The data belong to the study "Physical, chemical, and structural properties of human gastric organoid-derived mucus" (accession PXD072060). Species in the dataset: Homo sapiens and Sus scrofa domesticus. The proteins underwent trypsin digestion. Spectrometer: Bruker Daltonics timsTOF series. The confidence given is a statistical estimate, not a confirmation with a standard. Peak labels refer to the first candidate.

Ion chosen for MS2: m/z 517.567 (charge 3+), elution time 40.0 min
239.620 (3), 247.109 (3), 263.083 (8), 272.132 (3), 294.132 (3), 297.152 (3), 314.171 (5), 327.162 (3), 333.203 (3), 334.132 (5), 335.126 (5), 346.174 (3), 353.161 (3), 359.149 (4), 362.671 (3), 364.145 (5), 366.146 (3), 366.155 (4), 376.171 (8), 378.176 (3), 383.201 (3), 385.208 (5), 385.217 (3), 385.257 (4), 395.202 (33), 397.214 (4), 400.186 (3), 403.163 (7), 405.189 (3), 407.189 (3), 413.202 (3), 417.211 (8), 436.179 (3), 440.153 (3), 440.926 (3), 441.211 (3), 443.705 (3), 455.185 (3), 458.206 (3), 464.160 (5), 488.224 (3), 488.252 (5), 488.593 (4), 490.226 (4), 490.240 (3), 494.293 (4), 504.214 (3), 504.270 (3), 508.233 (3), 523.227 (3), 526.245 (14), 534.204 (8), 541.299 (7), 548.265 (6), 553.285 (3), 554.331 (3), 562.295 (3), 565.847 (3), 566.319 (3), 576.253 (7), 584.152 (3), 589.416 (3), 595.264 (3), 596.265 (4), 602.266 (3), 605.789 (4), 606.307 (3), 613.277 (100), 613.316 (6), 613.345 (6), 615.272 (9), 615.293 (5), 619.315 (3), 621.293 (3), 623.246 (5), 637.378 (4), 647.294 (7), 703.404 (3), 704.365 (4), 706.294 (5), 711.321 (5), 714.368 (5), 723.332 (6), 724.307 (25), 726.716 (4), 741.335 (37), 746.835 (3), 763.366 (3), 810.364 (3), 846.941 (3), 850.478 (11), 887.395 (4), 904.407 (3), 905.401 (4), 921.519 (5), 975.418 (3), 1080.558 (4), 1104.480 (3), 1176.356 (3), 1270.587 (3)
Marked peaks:
613.277,y5
741.335,y6
395.202,y3
724.307,y6-NH3
526.245,y4
376.171,b3
263.083,b2
576.253,b5
647.294,b6
723.332,y6-H2O
385.208,internal IAEA
314.171,internal IAE
1104.480,y9
378.176,y3-NH3
443.705,y7-H2O 2+
1270.587,y11-H2O
488.224,y8 2+
904.407,y7
975.418,y8
508.233,y4-H2O
810.364,b7
595.264,y5-H2O
Match: MMIAEAYQSMYGR
P(correct): 99%
Chemical formula: C66H103N17O20S3 | Explained intensity: 49% | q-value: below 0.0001 | Organism: Homo sapiens | Order not fixed by the main ion series: Y11-R13